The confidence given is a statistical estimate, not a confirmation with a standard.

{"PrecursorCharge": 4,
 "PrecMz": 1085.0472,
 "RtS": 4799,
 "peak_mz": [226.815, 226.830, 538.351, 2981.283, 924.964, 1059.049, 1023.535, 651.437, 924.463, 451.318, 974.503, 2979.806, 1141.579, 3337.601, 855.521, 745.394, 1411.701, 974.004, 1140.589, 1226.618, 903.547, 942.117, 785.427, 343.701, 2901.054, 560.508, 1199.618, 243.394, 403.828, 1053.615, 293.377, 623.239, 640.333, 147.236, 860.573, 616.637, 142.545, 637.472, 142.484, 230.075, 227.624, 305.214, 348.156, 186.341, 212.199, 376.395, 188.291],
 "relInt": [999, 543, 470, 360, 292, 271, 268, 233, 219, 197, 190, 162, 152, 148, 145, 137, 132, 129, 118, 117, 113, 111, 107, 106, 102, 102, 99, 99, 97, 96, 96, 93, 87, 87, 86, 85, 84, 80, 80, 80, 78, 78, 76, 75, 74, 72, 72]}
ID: (+304.21)-VTLLGDYAHTHGYDVVAYGNTGTQAQTDNDGFLSK(+304.21)
Match confidence: highly likely
Monoisotopic mass: 4336.1533 Da; Precursor mass error: +1.5 ppm; Explained intensity: 41%; Bond coverage: 12 of 34; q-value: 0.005; Residues whose order the peaks leave open: V1-D6, Y7-G12, Y13-D14, G19-T27, D28-D30, G31-F32
Assignments: 451.318 y1 | 538.351 y2 | 651.437 y3 | 855.521 y5 | 1199.618 y8 | 903.547 b6 | 785.427 b12^2 | 924.463 b14^2 | 616.637 b14^3 | 974.004 b15^2 | 1023.535 b16^2 | 1059.049 b17^2 | 1140.589 b18^2 | 1411.701 y10-17 | 305.214 tag ion | 924.964 b14^2+i | 974.503 b15^2+i

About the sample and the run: Enzymatic digestion was performed using trypsin. Measurements were performed with Orbitrap Fusion Lumos as the instrument.